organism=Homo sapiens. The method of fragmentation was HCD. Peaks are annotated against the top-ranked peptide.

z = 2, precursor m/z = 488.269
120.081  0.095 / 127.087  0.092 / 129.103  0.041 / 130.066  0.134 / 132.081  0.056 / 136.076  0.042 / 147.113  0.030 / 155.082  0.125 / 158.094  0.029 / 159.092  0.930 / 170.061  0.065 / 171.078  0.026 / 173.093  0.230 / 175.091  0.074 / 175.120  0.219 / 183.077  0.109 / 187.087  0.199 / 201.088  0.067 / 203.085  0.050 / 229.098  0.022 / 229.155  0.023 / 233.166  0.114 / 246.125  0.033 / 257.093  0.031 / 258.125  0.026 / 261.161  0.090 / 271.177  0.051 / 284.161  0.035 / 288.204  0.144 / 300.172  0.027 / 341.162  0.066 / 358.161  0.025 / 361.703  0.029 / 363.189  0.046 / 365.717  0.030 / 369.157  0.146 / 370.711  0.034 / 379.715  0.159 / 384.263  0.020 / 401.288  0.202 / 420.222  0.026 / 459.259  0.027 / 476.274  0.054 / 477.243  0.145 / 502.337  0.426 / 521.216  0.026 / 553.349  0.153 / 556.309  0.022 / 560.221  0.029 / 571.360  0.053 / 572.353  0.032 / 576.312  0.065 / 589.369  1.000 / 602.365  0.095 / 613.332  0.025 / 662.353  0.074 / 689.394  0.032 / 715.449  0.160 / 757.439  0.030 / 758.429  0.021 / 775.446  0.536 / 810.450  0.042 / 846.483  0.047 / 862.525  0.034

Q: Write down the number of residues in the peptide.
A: The peptide is 8 residues long.

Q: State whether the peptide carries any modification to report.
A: Negative.

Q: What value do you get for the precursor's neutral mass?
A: 974.523 Da, the result of (m/z minus 1.00728) times 2.

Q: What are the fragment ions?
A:
175.12	y1 +R
288.20	y2 +L
401.29	y3 +L
502.34	y4 +T
589.37	y5 +S
775.45	y6 +W
846.48	y7 +A
201.09	b2 +EA
158.09	y1-NH3
271.18	y2-NH3
384.26	y3-NH3
571.36	y5-H2O
757.44	y6-H2O
758.43	y6-NH3
379.72	y6-NH3 2+
183.08	b2-H2O
369.16	b3-H2O
173.09	a2
258.13	int AW
159.09	imm W

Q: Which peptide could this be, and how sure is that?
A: EAWSTLLR, very strong

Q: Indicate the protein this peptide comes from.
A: Polypeptide N-acetylgalactosaminyltransferase 4 (GALNT4, Q8N4A0), residues 146 to 153 (other genes whose proteins hold it: 6).

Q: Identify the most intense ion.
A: m/z 589.369 is identified as y5, representing the last 5 residues (STLLR), charge 1+.

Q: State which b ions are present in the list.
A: b2.